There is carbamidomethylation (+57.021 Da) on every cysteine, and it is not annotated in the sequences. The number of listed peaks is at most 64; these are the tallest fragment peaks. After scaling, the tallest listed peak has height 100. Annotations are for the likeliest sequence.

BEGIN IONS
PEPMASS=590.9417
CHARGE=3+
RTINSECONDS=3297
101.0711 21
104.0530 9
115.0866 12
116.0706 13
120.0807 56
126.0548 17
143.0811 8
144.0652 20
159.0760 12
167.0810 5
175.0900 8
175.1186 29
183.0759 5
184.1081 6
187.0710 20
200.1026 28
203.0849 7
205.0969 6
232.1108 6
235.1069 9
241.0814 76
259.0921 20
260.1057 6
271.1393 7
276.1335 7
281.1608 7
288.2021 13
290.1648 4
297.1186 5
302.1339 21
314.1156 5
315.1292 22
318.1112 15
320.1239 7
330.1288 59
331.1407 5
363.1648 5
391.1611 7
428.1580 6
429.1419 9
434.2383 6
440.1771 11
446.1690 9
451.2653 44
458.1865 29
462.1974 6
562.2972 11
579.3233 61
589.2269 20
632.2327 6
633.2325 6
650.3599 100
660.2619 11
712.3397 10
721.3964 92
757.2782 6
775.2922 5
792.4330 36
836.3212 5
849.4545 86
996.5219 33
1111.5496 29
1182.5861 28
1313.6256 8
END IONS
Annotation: 175.1186 y(1) +R; 288.2021 y(2) +L; 451.2653 y(3) +Y; 579.3233 y(4) +Q; 290.1648 y(4)^2; 650.3599 y(5) +A; 721.3964 y(6) +A; 792.4330 y(7) +A; 849.4545 y(8) +G; 996.5219 y(9) +F; 1111.5496 y(10) +D; 1182.5861 y(11) +A; 1313.6256 y(12) +M; 144.0652 b(1) +[+42.0106]-T; 259.0921 b(2) +D; 330.1288 b(3) +A; 458.1865 b(4) +Q; 589.2269 b(5) +M; 660.2619 b(6) +A; 775.2922 b(7) +D; 434.2383 y(3)-NH3; 562.2972 y(4)-NH3; 712.3397 y(13)-H2O^2; 241.0814 b(2)-H2O; 440.1771 b(4)-H2O; 757.2782 b(7)-H2O; 116.0706 a(1); 302.1339 a(3); 115.0866 int AA-CO; 143.0811 int AA; 159.0760 int DA-CO; 175.0900 int MA-CO; 187.0710 int DA; 200.1026 int AQ; 203.0849 int MA; 205.0969 int FG; 232.1108 int QM-CO; 260.1057 int QM; 271.1393 int AAQ; 276.1335 int FGA; 315.1292 int DAQ; 318.1112 int MAD; 320.1239 int DFG; 331.1407 int AQM; 363.1648 int AQY; 391.1611 int ADFG; 446.1690 int DAQM; 101.0711 imm. Q; 104.0530 imm. M; 120.0807 imm. F
Proposed sequence: [+42.0106]-TDAQMADFGAAAQYLR
Assignment confidence: very high, 99%
Competing matches: none
Mods: acetylation on the N-terminus | Elemental formula: C76H115N21O26S | Calculated monoisotopic mass: 1769.8043 Da | Cleavages seen: 15 of 15 | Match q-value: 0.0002 | From protein: Myosin-6 (MYH6, P13533) | Residues whose order the peaks leave open: none

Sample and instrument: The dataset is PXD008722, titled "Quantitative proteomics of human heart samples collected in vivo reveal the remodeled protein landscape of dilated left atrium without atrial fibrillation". The sample originates from Homo sapiens. Sample details: material: right atrium biopsy; clinical group: mitral valve regurgitation; fraction: 8. The proteins underwent trypsin digestion. Setup: Q Exactive, HCD.